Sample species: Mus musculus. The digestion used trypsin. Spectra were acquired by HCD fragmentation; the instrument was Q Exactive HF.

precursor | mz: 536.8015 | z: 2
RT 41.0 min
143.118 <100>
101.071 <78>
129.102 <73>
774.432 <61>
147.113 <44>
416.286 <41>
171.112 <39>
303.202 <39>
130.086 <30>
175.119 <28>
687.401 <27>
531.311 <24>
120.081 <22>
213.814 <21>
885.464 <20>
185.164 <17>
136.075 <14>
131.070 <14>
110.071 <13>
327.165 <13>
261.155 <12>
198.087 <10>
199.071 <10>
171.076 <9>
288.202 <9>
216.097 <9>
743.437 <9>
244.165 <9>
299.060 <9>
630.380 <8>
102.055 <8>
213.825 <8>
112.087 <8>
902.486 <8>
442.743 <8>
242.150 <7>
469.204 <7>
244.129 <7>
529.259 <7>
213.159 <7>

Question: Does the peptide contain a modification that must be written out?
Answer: Modifications to report: none.

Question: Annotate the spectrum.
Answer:
143.118	a2
101.071	immonium Q
129.102	y1-H2O
774.432	y8
147.113	y1
416.286	y4
171.112	b2
303.202	y3
130.086	y1-NH3
687.401	y7
531.311	y5
885.464	y9-NH3
198.087	QS-H2O internal
216.097	QS internal
630.380	y6
902.486	y9
442.743	y9-H2O²⁺
242.150	LQ internal
244.129	SGV internal

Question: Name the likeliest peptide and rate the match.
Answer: GLQSGVDIGVK (firm, 99%)

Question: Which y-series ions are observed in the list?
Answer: y1, y3, y4, y5, y6, y7, y8 and y9.

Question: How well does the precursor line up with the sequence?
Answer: The calculated value is m/z 536.8035, and the resulting error is -3.7 ppm.